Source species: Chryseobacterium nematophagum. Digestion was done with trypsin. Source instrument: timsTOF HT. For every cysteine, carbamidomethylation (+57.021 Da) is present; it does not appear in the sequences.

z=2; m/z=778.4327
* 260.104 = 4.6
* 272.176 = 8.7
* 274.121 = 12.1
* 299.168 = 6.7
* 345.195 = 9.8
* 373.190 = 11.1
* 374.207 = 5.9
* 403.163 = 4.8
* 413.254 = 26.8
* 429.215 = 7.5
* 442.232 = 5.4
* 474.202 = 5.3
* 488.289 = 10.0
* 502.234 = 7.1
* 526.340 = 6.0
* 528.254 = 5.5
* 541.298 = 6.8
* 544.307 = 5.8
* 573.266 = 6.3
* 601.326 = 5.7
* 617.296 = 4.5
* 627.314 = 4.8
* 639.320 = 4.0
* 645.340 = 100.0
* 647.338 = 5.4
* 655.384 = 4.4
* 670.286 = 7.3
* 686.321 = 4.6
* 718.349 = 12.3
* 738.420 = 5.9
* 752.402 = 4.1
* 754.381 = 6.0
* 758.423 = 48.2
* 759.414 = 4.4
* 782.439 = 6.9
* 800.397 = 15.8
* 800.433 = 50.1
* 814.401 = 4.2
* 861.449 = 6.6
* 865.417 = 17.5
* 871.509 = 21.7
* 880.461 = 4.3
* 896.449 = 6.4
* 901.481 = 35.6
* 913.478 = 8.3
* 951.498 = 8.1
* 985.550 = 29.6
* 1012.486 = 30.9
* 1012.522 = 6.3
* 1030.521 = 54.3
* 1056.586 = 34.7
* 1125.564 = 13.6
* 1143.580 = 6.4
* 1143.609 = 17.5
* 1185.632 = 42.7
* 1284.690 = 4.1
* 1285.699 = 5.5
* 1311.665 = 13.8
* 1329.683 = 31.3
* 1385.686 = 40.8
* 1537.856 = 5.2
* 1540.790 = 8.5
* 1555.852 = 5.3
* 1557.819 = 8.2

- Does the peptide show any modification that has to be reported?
  No, there is none to report.

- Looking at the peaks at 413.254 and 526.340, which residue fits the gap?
  Subtraction gives 113.086, which matches the residue mass of leucine or isoleucine (L/I) (113.084).

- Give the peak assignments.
  374.207: y3-NH3; 413.254: b3; 429.215: internal-WIE; 488.289: y4; 526.340: b4; 655.384: b5; 738.420: b6-H2O; 800.433: y7; 901.481: y8; 1012.522: y9-H2O; 1030.521: y9; 1143.609: y10; 1311.665: y11-H2O; 1329.683: y11; 1555.852: precursor

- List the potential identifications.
  1. LIWIETPTNPLMK [high]
Likely interfering peptide: MQLPQIKDEVSIAQIMTYPK, charge 3, m/z 778.41; its peaks: 260.104: b2; 373.190: b3; 639.320: y5; 752.402: y6; 880.461: y7; 951.498: y8